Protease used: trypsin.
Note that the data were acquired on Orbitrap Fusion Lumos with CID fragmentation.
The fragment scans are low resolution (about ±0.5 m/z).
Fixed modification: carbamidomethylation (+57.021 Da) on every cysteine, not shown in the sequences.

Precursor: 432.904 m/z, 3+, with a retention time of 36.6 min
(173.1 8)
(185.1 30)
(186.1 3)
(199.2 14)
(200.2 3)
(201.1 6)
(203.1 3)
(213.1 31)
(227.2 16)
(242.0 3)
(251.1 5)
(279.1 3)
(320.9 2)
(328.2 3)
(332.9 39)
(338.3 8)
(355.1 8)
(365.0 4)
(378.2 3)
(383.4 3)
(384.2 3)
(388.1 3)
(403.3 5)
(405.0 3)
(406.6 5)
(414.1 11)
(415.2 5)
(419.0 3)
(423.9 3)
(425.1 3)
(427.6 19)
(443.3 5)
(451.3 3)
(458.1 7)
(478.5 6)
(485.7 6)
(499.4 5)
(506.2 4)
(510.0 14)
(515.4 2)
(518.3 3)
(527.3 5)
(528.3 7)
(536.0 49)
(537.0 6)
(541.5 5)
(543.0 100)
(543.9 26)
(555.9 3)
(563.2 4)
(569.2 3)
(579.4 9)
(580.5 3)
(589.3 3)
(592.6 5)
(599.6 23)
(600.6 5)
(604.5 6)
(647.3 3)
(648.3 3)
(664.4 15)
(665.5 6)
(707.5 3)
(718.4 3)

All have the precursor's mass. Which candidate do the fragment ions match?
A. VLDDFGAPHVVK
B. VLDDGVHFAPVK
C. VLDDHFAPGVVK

Chosen: A (VLDDFGAPHVVK). Matched b and y fragment ions: 13 for A, 8 for B and 10 for C.

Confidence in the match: 0.99
What each peak is:
543.0,y10^2
213.1,b2
185.1,a2
599.6,y11^2
427.6,y8^2
579.4,y5
443.3,b4
647.3,b6
707.5,y7
580.5,y5 M+1
718.4,b7